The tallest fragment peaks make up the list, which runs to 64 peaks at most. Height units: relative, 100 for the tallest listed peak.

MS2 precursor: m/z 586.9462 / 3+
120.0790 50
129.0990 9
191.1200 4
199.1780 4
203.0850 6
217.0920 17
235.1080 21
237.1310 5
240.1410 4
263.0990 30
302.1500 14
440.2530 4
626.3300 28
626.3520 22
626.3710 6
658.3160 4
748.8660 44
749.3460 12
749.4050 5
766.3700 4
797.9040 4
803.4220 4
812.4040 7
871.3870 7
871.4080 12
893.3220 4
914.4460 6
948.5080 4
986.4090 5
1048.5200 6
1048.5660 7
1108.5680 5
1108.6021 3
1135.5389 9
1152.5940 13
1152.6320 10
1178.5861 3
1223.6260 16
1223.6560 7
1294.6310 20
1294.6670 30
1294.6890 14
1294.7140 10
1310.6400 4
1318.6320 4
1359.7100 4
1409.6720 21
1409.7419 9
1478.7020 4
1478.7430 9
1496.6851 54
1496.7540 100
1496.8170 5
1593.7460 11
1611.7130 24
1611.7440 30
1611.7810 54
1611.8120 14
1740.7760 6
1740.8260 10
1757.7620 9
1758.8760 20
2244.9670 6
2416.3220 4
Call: FDSDAASPRGEPRAPW
Posterior probability: 99%
Formula: C77H111N23O25
Precursor mass error: +2.6 ppm
Share of listed intensity explained: 36%
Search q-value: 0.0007
Source protein: HLA class I histocompatibility antigen, C alpha chain (HLA-C, P10321)
Taxon: Homo sapiens
Measured neutral mass: 1757.817 Da
Order not fixed by the main ion series: S7-R9, G10-E11, P12-A14, P15-W16
Labelled peaks: 120.0790 is imm. F | 235.1080 is a(2) | 263.0990 is b(2) | 302.1500 is y(2) | 626.3300 is y(5) | 748.8660 is y(14) 2+ | 812.4040 is y(7) | 1048.5200 is y(9)-NH3 | 1152.5940 is y(10) | 1223.6260 is y(11) | 1294.6670 is y(12) | 1409.6720 is y(13) | 1478.7020 is y(14)-H2O | 1593.7460 is y(15)-H2O | 1611.7440 is y(15)

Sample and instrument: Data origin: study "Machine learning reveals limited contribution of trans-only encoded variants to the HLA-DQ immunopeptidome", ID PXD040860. The sample under study is from Homo sapiens. Sample details: run type: fraction series; strain: IHW09031; material: HLA-homozygous B lymphoblastoid cells; medium: RPMI with 15% fetal bovine serum and sodium pyruvate; extract: HLA-DQ-bound peptides (SPVL3 antibody affinity eluate); fraction: RP-HPLC fraction 20. Enzyme field: none; sample not digested. Spectrometer: TripleTOF 5600.